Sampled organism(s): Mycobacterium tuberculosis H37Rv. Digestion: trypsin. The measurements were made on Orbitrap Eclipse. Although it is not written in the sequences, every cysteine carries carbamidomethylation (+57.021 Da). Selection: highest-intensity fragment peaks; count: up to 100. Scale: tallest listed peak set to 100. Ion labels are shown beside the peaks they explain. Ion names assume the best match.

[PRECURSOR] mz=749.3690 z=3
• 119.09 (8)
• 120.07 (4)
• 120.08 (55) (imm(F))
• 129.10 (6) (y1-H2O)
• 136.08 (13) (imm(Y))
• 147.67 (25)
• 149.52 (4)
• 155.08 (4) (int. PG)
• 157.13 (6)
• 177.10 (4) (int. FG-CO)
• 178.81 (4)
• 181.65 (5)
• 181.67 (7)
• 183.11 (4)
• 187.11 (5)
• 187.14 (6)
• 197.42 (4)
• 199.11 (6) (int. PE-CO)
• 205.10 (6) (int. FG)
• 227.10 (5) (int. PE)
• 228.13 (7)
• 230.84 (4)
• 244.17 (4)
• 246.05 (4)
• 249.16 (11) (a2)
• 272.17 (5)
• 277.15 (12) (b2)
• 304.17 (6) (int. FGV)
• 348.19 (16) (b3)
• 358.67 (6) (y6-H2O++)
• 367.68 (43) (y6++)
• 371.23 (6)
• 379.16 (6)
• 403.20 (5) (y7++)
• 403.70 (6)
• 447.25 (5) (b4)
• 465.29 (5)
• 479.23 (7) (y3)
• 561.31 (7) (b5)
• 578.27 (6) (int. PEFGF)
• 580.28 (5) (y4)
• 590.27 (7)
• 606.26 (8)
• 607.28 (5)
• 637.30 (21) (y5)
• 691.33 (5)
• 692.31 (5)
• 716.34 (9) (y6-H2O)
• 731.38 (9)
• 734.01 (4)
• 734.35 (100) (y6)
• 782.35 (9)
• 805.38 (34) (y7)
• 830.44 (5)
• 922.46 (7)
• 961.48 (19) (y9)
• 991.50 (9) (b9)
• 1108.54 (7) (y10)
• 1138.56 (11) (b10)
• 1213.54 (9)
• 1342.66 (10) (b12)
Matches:
#1 LYAVNPEFGFFGVAPGTNW(diox)K: highly likely, 85%
#2 another sequence or form: less likely, 15%
Mods: dioxidation on W19
Calculated monoisotopic mass: 2245.0844 Da
Organism: Mycobacterium tuberculosis
Neutral mass: 2245.085 Da
Order not fixed by the main ion series: L1-Y2, P6-G9, N18-K20